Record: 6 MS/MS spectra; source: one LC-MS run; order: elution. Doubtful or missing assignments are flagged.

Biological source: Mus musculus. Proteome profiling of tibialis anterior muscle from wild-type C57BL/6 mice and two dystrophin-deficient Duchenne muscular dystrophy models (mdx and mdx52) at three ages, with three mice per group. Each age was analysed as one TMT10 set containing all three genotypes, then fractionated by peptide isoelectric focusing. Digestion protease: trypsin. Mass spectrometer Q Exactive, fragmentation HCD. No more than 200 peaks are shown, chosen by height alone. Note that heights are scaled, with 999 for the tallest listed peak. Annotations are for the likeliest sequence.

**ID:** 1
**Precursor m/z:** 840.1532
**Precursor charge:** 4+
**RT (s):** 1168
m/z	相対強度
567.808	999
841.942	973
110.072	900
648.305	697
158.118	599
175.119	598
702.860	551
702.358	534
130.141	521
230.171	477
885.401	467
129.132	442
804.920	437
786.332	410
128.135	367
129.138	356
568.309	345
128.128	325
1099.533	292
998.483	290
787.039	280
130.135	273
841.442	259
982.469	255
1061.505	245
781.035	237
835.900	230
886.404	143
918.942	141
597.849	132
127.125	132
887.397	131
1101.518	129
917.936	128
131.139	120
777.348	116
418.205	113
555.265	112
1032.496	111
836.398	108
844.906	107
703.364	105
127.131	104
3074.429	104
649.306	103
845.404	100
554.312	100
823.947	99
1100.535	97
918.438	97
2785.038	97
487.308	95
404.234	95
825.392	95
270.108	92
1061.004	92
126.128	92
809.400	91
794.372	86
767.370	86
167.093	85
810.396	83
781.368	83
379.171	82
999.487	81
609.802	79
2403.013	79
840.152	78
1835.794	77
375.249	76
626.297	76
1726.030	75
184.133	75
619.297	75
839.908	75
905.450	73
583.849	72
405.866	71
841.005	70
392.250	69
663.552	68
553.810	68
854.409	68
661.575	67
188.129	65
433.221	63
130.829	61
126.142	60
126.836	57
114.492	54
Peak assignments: y1+ = 175.12 | y3+ = 418.21 | y4+ = 555.27 | y5+ = 626.30 | y6+ = 786.33 | y7+ = 885.40 | y8+ = 998.48 | y9+ = 1099.53 | b2+ = 404.23 | b4+ = 648.31 | b5+ = 777.35 | b6++ = 567.81 | b9++ = 702.36 | b13++ = 917.94 | b15++ = 1032.50 | b16++ = 1061.00 | b18+++ = 787.04 | b25+++ = 1061.51 | b12-H2O++ = 844.91 | precursor++++ = 839.91 | int. PGD = 270.11 | int. EK[TMT6plex] = 487.31 | immonium H = 110.07 | whole tag = 230.17 | reporter = 126.13 | reporter = 127.13 | reporter = 127.13 | reporter = 128.13 | reporter = 128.14 | reporter = 129.13 | reporter = 129.14 | reporter = 130.14 | reporter = 130.14 | reporter = 131.14 | b6++ isotope = 568.31 | b4+ isotope = 649.31 | b9++ isotope = 702.86 | b9++ 2nd isotope = 703.36 | precursor++++ isotope = 840.15 | b12-H2O++ isotope = 845.40 | y7+ isotope = 886.40 | b13++ isotope = 918.44 | b13++ 2nd isotope = 918.94 | y8+ isotope = 999.49 | y9+ isotope = 1100.54
Best candidate: [TMT6plex]-SSEDEK[TMT6plex]PGDESSQQTGHTIVC[Carbamidomethyl]AHQDR via the M+1 peak
Conf.: 98%
Next best: -
Protein's organism: Mus musculus | Precursor neutral mass: 3356.584 Da (M+1 peak)

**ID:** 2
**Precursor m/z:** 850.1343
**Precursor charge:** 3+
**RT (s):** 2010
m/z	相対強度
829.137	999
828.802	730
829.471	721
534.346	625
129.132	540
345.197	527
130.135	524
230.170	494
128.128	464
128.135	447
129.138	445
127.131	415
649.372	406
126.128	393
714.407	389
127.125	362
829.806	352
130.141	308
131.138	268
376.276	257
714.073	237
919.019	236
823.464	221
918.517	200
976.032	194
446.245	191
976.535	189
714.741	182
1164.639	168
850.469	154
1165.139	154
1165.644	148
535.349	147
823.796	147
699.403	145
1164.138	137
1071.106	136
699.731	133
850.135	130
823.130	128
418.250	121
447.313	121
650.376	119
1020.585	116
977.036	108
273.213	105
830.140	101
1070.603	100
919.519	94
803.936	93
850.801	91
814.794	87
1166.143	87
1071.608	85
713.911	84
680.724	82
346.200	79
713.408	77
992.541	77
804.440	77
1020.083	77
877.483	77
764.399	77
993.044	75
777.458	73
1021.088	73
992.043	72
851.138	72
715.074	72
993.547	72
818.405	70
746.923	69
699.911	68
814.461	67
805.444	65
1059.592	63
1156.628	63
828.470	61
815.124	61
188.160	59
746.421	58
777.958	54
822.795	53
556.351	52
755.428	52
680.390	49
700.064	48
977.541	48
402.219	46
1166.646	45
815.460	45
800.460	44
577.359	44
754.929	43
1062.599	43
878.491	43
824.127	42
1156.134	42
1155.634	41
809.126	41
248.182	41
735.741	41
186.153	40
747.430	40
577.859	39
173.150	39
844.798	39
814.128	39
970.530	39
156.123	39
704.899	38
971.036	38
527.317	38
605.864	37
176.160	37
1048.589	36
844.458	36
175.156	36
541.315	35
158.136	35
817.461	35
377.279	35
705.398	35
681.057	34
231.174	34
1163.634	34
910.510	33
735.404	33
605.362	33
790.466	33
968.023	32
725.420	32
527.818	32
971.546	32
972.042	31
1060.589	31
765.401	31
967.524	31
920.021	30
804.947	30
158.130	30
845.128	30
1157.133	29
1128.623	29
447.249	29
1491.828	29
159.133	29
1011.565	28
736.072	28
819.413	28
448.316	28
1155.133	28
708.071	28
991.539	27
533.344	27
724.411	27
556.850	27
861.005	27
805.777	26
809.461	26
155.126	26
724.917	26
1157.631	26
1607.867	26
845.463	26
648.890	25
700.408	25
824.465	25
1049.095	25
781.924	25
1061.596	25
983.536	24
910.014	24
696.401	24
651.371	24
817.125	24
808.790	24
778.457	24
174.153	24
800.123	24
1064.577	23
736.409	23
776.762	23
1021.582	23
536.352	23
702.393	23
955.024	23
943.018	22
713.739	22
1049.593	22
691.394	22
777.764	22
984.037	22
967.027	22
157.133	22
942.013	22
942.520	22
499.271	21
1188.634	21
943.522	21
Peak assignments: y1+ = 376.28 | y2+ = 447.31 | y3+ = 534.35 | y4+ = 649.37 | y5+ = 764.40 | y6+ = 877.48 | y12++ = 955.02 | y15+++ = 735.40 | b1+ = 345.20 | b2+ = 446.25 | b6++ = 577.36 | b7++ = 648.89 | b8++ = 713.41 | y8-CH4SO+ = 1059.59 | y9-CH4SO+ = 1188.63 | b8-NH3++ = 704.90 | a2+ = 418.25 | precursor-CH4SO+++ = 828.80 | precursor-NH3+++ = 844.46 | precursor+++ = 850.14 | whole tag = 230.17 | reporter = 126.13 | reporter = 127.13 | reporter = 127.13 | reporter = 128.13 | reporter = 128.14 | reporter = 129.13 | reporter = 129.14 | reporter = 130.14 | reporter = 130.14 | reporter = 131.14 | whole tag isotope = 231.17 | b1+ isotope = 346.20 | y1+ isotope = 377.28 | b2+ isotope = 447.25 | y2+ isotope = 448.32 | y3+ isotope = 535.35 | y3+ 2nd isotope = 536.35 | b6++ isotope = 577.86 | y4+ isotope = 650.38 | b8-NH3++ isotope = 705.40 | b8++ isotope = 713.91 | y15+++ isotope = 735.74 | y15+++ 2nd isotope = 736.07 | y15+++ 3rd isotope = 736.41 | y5+ isotope = 765.40 | precursor-CH4SO+++ isotope = 829.14 | precursor-CH4SO+++ 2nd isotope = 829.47 | precursor-CH4SO+++ 3rd isotope = 829.81 | precursor-NH3+++ isotope = 844.80 | precursor-NH3+++ 2nd isotope = 845.13 | precursor-NH3+++ 3rd isotope = 845.46 | precursor+++ isotope = 850.47 | precursor+++ 2nd isotope = 850.80 | precursor+++ 3rd isotope = 851.14 | y6+ isotope = 878.49 | y8-CH4SO+ isotope = 1060.59 | y8-CH4SO+ 2nd isotope = 1061.60
Best candidate: [TMT6plex]-DTPPK[TMT6plex]RE[Methyl]EM[Oxidation]VLDDSAK[TMT6plex]
Conf.: 80%
Next best: [TMT6plex]-DTPPK[TMT6plex]REE[Methyl]M[Oxidation]VLDDSAK[TMT6plex] 10%
The doubt is over which residue is modified.
Protein's organism: Mus musculus | Precursor neutral mass: 2547.381 Da

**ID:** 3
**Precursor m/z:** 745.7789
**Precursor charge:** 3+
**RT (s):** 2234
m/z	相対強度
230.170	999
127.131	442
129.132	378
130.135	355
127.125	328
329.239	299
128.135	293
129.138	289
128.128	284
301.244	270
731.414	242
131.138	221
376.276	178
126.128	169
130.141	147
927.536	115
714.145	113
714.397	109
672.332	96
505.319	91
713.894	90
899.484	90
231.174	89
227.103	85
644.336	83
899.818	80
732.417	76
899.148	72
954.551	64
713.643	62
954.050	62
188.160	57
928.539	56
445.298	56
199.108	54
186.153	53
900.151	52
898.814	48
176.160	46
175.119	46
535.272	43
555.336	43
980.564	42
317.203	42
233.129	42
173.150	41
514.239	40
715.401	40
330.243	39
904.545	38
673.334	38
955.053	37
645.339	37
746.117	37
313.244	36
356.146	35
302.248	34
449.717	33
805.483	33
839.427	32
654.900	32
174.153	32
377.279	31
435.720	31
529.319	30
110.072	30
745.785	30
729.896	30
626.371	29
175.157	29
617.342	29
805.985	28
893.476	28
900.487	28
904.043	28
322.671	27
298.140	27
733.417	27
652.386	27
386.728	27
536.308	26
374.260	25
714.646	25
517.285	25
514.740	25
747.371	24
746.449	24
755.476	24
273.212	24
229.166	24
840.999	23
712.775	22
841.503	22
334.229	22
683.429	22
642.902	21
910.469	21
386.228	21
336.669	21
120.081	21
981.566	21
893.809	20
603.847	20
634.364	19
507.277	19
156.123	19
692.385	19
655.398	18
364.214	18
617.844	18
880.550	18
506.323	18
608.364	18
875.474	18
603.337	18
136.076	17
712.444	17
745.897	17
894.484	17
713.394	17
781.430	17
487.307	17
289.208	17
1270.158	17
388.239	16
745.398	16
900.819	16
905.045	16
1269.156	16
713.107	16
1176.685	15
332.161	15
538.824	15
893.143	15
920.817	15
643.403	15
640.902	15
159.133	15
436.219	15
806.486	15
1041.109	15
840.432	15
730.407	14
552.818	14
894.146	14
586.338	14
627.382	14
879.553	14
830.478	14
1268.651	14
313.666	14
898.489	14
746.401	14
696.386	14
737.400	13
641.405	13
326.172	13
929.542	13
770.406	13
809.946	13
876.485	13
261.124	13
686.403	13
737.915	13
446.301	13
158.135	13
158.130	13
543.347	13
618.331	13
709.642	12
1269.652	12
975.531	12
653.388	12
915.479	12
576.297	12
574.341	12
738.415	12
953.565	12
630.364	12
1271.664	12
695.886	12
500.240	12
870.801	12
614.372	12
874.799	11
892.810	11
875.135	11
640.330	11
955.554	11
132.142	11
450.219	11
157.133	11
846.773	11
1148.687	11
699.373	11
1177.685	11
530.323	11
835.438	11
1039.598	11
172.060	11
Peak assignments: y1+ = 376.28 | y2+ = 505.32 | y3+ = 634.36 | y4+ = 731.41 | y5+ = 830.48 | y6+ = 927.54 | y7++ = 642.90 | y9++ = 805.48 | y10++ = 841.00 | y12++ = 954.05 | b1+ = 329.24 | b3+ = 555.34 | b4+ = 626.37 | b7++ = 654.90 | y2-H2O+ = 487.31 | b4-H2O+ = 608.36 | a1+ = 301.24 | int. PEA = 298.14 | int. VPE = 326.17 | int. PEE = 356.15 | int. PK[Succinyl]K[TMT6plex] = 683.43 | int. PK[Succinyl]K[TMT6plex]PV = 879.55 | int. PEAPK[Succinyl]K[TMT6plex] = 980.56 | whole tag = 230.17 | reporter = 126.13 | reporter = 127.13 | reporter = 127.13 | reporter = 128.13 | reporter = 128.14 | reporter = 129.13 | reporter = 129.14 | reporter = 130.14 | reporter = 130.14 | reporter = 131.14 | reporter isotope = 132.14 | whole tag isotope = 231.17 | a1+ isotope = 302.25 | b1+ isotope = 330.24 | y1+ isotope = 377.28 | y2+ isotope = 506.32 | y7++ isotope = 643.40 | b7++ isotope = 655.40 | y4+ isotope = 732.42 | y4+ 2nd isotope = 733.42 | y9++ isotope = 805.99 | y9++ 2nd isotope = 806.49 | y10++ isotope = 841.50 | y6+ isotope = 928.54 | y6+ 2nd isotope = 929.54 | y12++ isotope = 954.55 | y12++ 2nd isotope = 955.05 | y12++ 3rd isotope = 955.55 | int. PEAPK[Succinyl]K[TMT6plex] isotope = 981.57
Best candidate: [TMT6plex]-VPEAPK[Succinyl]K[TMT6plex]PVPEEK[TMT6plex]
Conf.: 85%
Next best: -
Protein's organism: Mus musculus | Precursor neutral mass: 2234.315 Da

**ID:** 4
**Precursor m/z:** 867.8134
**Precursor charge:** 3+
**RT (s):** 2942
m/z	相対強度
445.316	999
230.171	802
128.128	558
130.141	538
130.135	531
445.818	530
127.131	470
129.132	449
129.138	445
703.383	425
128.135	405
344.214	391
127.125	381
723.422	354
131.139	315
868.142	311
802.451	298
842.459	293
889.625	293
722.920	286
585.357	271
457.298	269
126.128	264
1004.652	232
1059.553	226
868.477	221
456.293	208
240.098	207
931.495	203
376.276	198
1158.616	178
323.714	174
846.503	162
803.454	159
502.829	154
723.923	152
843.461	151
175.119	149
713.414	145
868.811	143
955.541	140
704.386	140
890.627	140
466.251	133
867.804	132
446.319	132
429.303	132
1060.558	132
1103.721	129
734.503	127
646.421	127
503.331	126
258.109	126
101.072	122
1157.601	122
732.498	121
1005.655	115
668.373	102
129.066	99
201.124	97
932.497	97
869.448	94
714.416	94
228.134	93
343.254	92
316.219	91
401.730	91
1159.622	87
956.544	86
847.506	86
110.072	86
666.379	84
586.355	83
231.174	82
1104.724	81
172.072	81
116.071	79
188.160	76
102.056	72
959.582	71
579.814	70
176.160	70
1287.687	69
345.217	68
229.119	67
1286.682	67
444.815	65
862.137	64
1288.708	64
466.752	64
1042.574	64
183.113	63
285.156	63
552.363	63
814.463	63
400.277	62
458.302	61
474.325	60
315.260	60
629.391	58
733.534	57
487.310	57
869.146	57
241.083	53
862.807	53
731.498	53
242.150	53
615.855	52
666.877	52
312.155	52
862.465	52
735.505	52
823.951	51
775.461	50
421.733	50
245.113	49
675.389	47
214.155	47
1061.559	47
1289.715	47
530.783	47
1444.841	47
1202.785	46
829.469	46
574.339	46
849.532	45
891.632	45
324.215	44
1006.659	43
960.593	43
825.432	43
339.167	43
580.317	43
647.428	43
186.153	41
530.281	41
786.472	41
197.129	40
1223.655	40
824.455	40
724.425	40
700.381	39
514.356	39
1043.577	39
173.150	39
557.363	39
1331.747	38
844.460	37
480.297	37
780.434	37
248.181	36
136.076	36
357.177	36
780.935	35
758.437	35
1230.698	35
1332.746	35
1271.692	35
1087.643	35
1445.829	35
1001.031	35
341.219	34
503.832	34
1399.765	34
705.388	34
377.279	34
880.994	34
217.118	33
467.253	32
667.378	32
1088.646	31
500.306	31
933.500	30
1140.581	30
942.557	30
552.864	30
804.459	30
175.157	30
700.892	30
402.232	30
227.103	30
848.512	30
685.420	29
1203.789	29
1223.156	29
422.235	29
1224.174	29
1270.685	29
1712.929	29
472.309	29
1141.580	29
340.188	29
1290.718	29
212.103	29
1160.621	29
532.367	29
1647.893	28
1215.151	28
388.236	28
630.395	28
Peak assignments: y1+ = 175.12 | y4+ = 646.42 | y4++ = 323.71 | y5+ = 775.46 | y5++ = 388.24 | y6+ = 846.50 | y7+ = 959.58 | y7++ = 480.30 | y8+ = 1087.64 | y9+ = 1230.70 | y9++ = 615.86 | y10+ = 1331.75 | y10++ = 666.38 | y11+ = 1444.84 | y11++ = 722.92 | y12++ = 780.43 | y13++ = 823.95 | b1+ = 344.21 | b2+ = 457.30 | b3+ = 585.36 | b4+ = 713.41 | b5+ = 842.46 | b6+ = 955.54 | b7+ = 1042.57 | b8+ = 1157.60 | b9+ = 1270.69 | y4-NH3+ = 629.39 | y5-NH3+ = 758.44 | y6-NH3+ = 829.47 | y7-NH3+ = 942.56 | b5-NH3+ = 825.43 | b8-NH3+ = 1140.58 | a1+ = 316.22 | a2+ = 429.30 | a3+ = 557.36 | a4+ = 685.42 | a5+ = 814.46 | precursor-NH3+++ = 862.14 | int. AEG-H2O = 240.10 | int. AEG = 258.11 | int. GGK[TMT6plex] = 472.31 | immonium Q = 101.07 | immonium E = 102.06 | whole tag = 230.17 | reporter = 126.13 | reporter = 127.13 | reporter = 127.13 | reporter = 128.13 | reporter = 128.14 | reporter = 129.13 | reporter = 129.14 | reporter = 130.14 | reporter = 130.14 | reporter = 131.14 | whole tag isotope = 231.17 | y4++ isotope = 324.22 | b1+ isotope = 345.22 | b2+ isotope = 458.30 | b3+ isotope = 586.36 | y4-NH3+ isotope = 630.40 | y4+ isotope = 647.43 | y10++ isotope = 666.88 | y10++ 2nd isotope = 667.38 | b4+ isotope = 714.42 | y11++ isotope = 723.42 | y11++ 2nd isotope = 723.92 | y11++ 3rd isotope = 724.43 | y12++ isotope = 780.94 | y13++ isotope = 824.46 | b5+ isotope = 843.46 | b5+ 2nd isotope = 844.46 | y6+ isotope = 847.51 | y6+ 2nd isotope = 848.51 | precursor-NH3+++ isotope = 862.47 | b6+ isotope = 956.54 | y7+ isotope = 960.59 | b7+ isotope = 1043.58 | y8+ isotope = 1088.65 | b8-NH3+ isotope = 1141.58 | b9+ isotope = 1271.69 | y10+ isotope = 1332.75
Best candidate: [TMT6plex]-NLQQEISDLTE[Methyl]QIAEGGK[TMT6plex]R
Conf.: 85%
Next best: -
Precursor neutral mass: 2600.418 Da

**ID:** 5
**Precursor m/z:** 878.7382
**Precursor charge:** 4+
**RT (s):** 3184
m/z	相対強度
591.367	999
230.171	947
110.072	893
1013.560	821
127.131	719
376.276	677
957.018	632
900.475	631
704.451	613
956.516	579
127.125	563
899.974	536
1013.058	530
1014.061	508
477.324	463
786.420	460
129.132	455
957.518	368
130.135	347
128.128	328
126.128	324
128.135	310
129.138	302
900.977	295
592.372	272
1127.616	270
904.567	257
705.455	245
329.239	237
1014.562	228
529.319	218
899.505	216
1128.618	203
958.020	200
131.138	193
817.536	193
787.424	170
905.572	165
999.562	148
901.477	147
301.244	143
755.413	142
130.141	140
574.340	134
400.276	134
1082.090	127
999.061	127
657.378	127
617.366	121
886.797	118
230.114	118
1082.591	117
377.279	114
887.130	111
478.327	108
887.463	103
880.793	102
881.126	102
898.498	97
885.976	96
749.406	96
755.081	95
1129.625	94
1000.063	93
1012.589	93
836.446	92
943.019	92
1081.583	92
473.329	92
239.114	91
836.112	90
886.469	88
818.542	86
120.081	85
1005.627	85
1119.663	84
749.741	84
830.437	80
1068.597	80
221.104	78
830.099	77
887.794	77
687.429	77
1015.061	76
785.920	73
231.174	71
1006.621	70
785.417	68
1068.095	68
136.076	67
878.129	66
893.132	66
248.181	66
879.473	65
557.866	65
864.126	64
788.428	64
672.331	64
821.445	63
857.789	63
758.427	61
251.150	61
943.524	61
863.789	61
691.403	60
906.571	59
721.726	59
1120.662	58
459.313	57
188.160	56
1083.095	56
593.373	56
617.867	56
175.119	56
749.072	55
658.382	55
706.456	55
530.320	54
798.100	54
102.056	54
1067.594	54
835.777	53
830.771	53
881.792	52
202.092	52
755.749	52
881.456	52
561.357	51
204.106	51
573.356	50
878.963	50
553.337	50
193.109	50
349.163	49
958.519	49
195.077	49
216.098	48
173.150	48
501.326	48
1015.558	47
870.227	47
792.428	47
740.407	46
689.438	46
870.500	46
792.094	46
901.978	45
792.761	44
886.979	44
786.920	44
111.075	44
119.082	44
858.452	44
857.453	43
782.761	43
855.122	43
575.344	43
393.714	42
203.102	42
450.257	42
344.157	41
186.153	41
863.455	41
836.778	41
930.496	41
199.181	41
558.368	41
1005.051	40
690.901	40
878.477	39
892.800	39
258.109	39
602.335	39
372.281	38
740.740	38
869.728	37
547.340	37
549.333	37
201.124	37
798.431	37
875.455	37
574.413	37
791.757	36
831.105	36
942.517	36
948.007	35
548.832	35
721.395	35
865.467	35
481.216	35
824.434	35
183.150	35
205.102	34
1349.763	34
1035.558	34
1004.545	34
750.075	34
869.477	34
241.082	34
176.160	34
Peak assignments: y1+ = 376.28 | y2+ = 477.32 | y3+ = 591.37 | y4+ = 704.45 | y5+ = 817.54 | y6+ = 904.57 | y8+ = 1119.66 | b1+ = 329.24 | b2+ = 400.28 | b3+ = 529.32 | b4+ = 657.38 | b5+ = 786.42 | b6+ = 899.51 | b7+ = 1012.59 | b8+ = 1127.62 | b12++ = 785.92 | b14++ = 899.97 | b15++ = 956.52 | b16++ = 1013.06 | b17++ = 1081.58 | b17+++ = 721.40 | b18+++ = 755.08 | b20+++ = 835.78 | y2-H2O+ = 459.31 | y3-H2O+ = 573.36 | y3-NH3+ = 574.34 | y4-NH3+ = 687.43 | b15-NH3++ = 948.01 | b16-NH3++ = 1004.55 | a1+ = 301.24 | a2+ = 372.28 | a3+ = 501.33 | a5+ = 758.43 | int. SL = 201.12 | int. NT = 216.10 | int. HT-H2O = 221.10 | int. TQ = 230.11 | int. HT = 239.11 | int. LH = 251.15 | int. EQ = 258.11 | int. TQN = 344.16 | int. HTQN = 481.22 | immonium E = 102.06 | immonium H = 110.07 | whole tag = 230.17 | reporter = 126.13 | reporter = 127.13 | reporter = 127.13 | reporter = 128.13 | reporter = 128.14 | reporter = 129.13 | reporter = 129.14 | reporter = 130.14 | reporter = 130.14 | reporter = 131.14 | immonium H isotope = 111.08 | whole tag isotope = 231.17 | y1+ isotope = 377.28 | y2+ isotope = 478.33 | b3+ isotope = 530.32 | y3-NH3+ isotope = 575.34 | y3+ isotope = 592.37 | y3+ 2nd isotope = 593.37 | b4+ isotope = 658.38 | y4+ isotope = 705.46 | y4+ 2nd isotope = 706.46 | b17+++ isotope = 721.73 | b18+++ isotope = 755.41 | b18+++ 2nd isotope = 755.75 | b5+ isotope = 787.42 | b5+ 2nd isotope = 788.43 | y5+ isotope = 818.54 | b20+++ isotope = 836.11 | b20+++ 2nd isotope = 836.45 | b20+++ 3rd isotope = 836.78 | b14++ isotope = 900.48 | b14++ 2nd isotope = 900.98 | b14++ 3rd isotope = 901.48 | y6+ isotope = 905.57 | y6+ 2nd isotope = 906.57 | b15++ isotope = 957.02 | b15++ 2nd isotope = 957.52 | b15++ 3rd isotope = 958.02 | b16-NH3++ isotope = 1005.05 | b16++ isotope = 1013.56 | b16++ 2nd isotope = 1014.06 | b16++ 3rd isotope = 1014.56 | b17++ isotope = 1082.09 | b17++ 2nd isotope = 1082.59 | b17++ 3rd isotope = 1083.10 | y8+ isotope = 1120.66 | b8+ isotope = 1128.62 | b8+ 2nd isotope = 1129.63
Best candidate: [TMT6plex]-VAEQELLDASERVQ[Deamidated]LLHTQNTSLINTK[TMT6plex] via the M+2 peak
Conf.: 90%
Next best: -
Protein's organism: Mus musculus | Precursor neutral mass: 3510.924 Da (M+2 peak)

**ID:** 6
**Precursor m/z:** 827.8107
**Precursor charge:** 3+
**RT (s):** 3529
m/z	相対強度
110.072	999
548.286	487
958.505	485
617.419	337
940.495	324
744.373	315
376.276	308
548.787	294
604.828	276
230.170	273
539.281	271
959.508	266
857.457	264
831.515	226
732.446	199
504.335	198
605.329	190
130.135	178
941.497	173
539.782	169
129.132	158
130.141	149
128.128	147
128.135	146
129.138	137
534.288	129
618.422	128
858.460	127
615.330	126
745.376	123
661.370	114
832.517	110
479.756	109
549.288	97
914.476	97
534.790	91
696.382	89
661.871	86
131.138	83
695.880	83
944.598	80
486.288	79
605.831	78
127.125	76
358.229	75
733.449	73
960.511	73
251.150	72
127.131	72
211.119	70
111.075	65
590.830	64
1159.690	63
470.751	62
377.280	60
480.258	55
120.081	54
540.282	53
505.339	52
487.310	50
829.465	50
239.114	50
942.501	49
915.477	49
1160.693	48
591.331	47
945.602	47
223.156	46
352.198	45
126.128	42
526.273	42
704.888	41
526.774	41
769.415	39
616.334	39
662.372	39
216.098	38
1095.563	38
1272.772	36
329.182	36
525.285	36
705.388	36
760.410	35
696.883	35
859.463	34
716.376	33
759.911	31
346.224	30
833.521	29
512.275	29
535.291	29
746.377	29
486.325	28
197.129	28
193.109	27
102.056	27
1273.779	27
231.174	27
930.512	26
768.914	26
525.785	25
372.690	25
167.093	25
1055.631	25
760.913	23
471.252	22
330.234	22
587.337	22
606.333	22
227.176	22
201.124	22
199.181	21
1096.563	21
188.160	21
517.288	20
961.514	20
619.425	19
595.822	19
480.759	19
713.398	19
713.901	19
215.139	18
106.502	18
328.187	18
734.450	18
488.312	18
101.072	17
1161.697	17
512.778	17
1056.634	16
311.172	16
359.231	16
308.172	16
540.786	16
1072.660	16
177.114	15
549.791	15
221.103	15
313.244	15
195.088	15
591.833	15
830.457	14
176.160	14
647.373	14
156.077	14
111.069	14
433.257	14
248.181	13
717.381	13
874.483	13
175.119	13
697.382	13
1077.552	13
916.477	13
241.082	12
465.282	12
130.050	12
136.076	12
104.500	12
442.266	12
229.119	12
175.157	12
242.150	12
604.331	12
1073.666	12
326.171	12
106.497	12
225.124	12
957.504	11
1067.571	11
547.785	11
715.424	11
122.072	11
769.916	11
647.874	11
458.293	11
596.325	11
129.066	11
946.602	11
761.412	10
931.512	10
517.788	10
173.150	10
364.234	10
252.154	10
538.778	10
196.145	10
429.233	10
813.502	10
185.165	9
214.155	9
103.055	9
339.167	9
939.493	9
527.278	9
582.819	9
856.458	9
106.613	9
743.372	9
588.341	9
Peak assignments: y1+ = 376.28 | y2+ = 504.34 | y3+ = 617.42 | y4+ = 732.45 | y5+ = 831.52 | y6+ = 944.60 | y7+ = 1072.66 | y8+ = 1159.69 | y9+ = 1272.77 | b1+ = 358.23 | b2+ = 486.29 | b3+ = 615.33 | b4+ = 744.37 | b5+ = 857.46 | b6+ = 958.51 | b7+ = 1095.56 | b7++ = 548.29 | b8++ = 604.83 | b9++ = 661.37 | b10++ = 704.89 | b11++ = 768.91 | y2-H2O+ = 486.33 | y2-NH3+ = 487.31 | y4-NH3+ = 715.42 | y5-H2O+ = 813.50 | y7-NH3+ = 1055.63 | b6-H2O+ = 940.50 | b7-H2O+ = 1077.55 | b7-H2O++ = 539.28 | b8-H2O++ = 595.82 | b10-H2O++ = 695.88 | b11-H2O++ = 759.91 | a1+ = 330.23 | a2+ = 458.29 | a3+ = 587.34 | a4+ = 716.38 | a5+ = 829.47 | a6+ = 930.51 | a7+ = 1067.57 | int. IT-H2O = 197.13 | int. LL-CO = 199.18 | int. LS = 201.12 | int. TH-CO = 211.12 | int. QI-CO = 214.16 | int. IT = 215.14 | int. SQ = 216.10 | int. TH-H2O = 221.10 | int. HL-CO = 223.16 | int. LL = 227.18 | int. DL = 229.12 | int. TH = 239.11 | int. QI = 242.15 | int. HL = 251.15 | int. LSQ-H2O = 311.17 | int. IVD = 328.19 | int. LSQ = 329.18 | int. ITH = 352.20 | int. HLL = 364.23 | int. LLSQ = 442.27 | int. ITHL = 465.28 | immonium Q = 101.07 | immonium E = 102.06 | immonium H = 110.07 | whole tag = 230.17 | reporter = 126.13 | reporter = 127.13 | reporter = 127.13 | reporter = 128.13 | reporter = 128.14 | reporter = 129.13 | reporter = 129.14 | reporter = 130.14 | reporter = 130.14 | reporter = 131.14 | immonium H isotope = 111.08 | whole tag isotope = 231.17 | int. HL isotope = 252.15 | b1+ isotope = 359.23 | y1+ isotope = 377.28 | y2-NH3+ isotope = 488.31 | y2+ isotope = 505.34 | b7-H2O++ isotope = 539.78 | b7-H2O++ 2nd isotope = 540.28 | b7-H2O++ 3rd isotope = 540.79 | b7++ isotope = 548.79 | b7++ 2nd isotope = 549.29 | b7++ 3rd isotope = 549.79 | a3+ isotope = 588.34 | b8-H2O++ isotope = 596.33 | b8++ isotope = 605.33 | b8++ 2nd isotope = 605.83 | b8++ 3rd isotope = 606.33 | b3+ isotope = 616.33 | y3+ isotope = 618.42 | y3+ 2nd isotope = 619.43 | b9++ isotope = 661.87 | b9++ 2nd isotope = 662.37 | b10-H2O++ isotope = 696.38 | b10-H2O++ 2nd isotope = 696.88 | b10-H2O++ 3rd isotope = 697.38 | b10++ isotope = 705.39 | a4+ isotope = 717.38 | y4+ isotope = 733.45 | y4+ 2nd isotope = 734.45 | b4+ isotope = 745.38 | b4+ 2nd isotope = 746.38 | b11-H2O++ isotope = 760.41 | b11-H2O++ 2nd isotope = 760.91 | b11-H2O++ 3rd isotope = 761.41 | b11++ isotope = 769.42 | b11++ 2nd isotope = 769.92 | y5+ isotope = 832.52 | y5+ 2nd isotope = 833.52 | b5+ isotope = 858.46 | b5+ 2nd isotope = 859.46 | a6+ isotope = 931.51 | b6-H2O+ isotope = 941.50 | b6-H2O+ 2nd isotope = 942.50 | y6+ isotope = 945.60 | y6+ 2nd isotope = 946.60 | b6+ isotope = 959.51 | b6+ 2nd isotope = 960.51 | b6+ 3rd isotope = 961.51 | y7-NH3+ isotope = 1056.63 | y7+ isotope = 1073.67 | b7+ isotope = 1096.56 | y8+ isotope = 1160.69 | y8+ 2nd isotope = 1161.70 | y9+ isotope = 1273.78
Best candidate: [TMT6plex]-QQEEITHLLSQIVDLQK[TMT6plex] via the M+1 peak
Conf.: 99%
Next best: -
Precursor neutral mass: 2480.410 Da (M+1 peak)